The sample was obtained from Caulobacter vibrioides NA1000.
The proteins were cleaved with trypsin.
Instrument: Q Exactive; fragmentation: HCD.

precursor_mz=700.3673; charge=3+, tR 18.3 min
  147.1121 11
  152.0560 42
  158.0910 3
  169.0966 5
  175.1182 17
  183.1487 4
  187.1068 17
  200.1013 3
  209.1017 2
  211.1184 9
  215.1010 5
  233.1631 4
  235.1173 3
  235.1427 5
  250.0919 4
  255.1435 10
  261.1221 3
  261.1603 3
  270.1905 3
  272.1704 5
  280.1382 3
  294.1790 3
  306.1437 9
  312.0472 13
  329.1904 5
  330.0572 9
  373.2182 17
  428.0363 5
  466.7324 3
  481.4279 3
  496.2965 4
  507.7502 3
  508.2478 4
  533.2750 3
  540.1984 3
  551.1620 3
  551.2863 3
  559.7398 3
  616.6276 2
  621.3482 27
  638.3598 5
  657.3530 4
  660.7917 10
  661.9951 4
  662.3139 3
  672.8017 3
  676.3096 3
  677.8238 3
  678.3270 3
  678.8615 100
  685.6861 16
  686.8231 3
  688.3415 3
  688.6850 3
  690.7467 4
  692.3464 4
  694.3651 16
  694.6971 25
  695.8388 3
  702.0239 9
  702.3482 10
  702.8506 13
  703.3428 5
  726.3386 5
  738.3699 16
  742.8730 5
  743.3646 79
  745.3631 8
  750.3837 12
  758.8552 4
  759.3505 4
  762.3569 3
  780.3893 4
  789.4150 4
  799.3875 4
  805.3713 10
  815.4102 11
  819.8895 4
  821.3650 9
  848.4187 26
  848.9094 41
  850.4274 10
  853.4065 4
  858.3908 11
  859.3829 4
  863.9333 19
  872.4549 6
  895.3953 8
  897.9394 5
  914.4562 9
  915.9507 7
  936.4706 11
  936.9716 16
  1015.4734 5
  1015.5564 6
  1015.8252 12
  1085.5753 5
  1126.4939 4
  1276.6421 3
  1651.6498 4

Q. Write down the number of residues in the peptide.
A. Residues: 19.

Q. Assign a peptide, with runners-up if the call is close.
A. AREIASDDRTGAQLLETPR (0.99)

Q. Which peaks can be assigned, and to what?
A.
678.86 → y12^2
743.36 → b7
621.35 → y11^2
694.70 → prec-H2O^3+i
863.93 → b16^2
175.12 → y1
373.22 → y3
936.97 → y17^2+i
694.37 → prec-H2O^3
815.41 → y15^2
858.39 → b8
936.47 → y17^2
255.14 → y2-NH3
211.12 → b2-NH3
914.46 → b17^2
742.87 → b14^2
272.17 → y2
726.34 → b7-NH3
329.19 → a3
200.10 → AQ internal
678.33 → b13-NH3^2+i
507.75 → b9^2
158.09 → y1-NH3
677.82 → b13-NH3^2

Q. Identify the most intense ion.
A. Peak m/z 678.8615 -> y12^2: the last 12 residues (DRTGAQLLETPR), charge 2+.

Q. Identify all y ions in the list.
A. y1, y2, y3, y11, y12, y15 and y17.